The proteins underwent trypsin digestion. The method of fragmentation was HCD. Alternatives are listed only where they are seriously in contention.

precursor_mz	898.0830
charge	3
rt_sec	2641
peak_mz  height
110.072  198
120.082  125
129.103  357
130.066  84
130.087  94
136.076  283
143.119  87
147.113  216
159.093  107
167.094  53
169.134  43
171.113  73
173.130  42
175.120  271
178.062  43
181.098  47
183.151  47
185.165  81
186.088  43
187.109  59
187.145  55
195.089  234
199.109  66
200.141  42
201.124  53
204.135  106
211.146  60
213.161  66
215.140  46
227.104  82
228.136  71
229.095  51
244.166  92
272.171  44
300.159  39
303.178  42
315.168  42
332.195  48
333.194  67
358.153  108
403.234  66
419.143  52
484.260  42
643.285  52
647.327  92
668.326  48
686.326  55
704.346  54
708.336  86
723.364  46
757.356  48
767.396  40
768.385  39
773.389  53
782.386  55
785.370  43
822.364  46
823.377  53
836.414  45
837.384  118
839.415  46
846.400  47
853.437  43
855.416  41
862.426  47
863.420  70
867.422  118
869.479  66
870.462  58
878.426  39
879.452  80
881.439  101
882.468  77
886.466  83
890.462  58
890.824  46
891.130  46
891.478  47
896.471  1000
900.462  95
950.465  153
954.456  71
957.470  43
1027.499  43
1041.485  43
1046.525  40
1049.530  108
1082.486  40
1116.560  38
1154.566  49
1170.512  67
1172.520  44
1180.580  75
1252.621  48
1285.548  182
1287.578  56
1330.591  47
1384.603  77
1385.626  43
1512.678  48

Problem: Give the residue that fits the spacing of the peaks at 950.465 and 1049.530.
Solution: Gap 99.065: valine (V), residue mass 99.068.

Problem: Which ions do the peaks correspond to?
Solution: 147.113 [y1 +K]; 204.135 [y2 +G]; 332.195 [y3 +Q]; 403.234 [y4 +A]; 708.336 [y7 +SM[Oxidation]A]; 837.384 [y8 +E]; 950.465 [y9 +I]; 1049.530 [y10 +V]; 1180.580 [y11 +M]; 484.260 [b4]; 647.327 [b5 +Y]; 704.346 [b6 +G]; 867.422 [b7 +Y]; 954.456 [b8 +S]; 1041.485 [b9 +S]; 1170.512 [b10 +E]; 1285.548 [b11 +D]; 643.285 [b11^2]; 1384.603 [b12 +V]; 1512.678 [b13 +Q]; 822.364 [b14^2 +M]; 129.103 [y1-H2O]; 130.087 [y1-NH3]; 187.109 [y2-NH3]; 315.168 [y3-NH3]; 886.466 [y9-CH4SO]; 686.326 [b6-H2O]; 1172.520 [b21-NH3^2]; 839.415 [a7]; 419.143 [SSED internal]; 136.076 [imm Y]

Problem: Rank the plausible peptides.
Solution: RQQAYGYSSEDVQMVIESM[Oxidation]AAQGK (99%)

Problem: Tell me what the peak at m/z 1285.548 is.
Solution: m/z 1285.548 is b11: the first 11 residues (RQQAYGYSSED), charge 1+.

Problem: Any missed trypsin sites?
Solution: Total missed: 1 (after R1).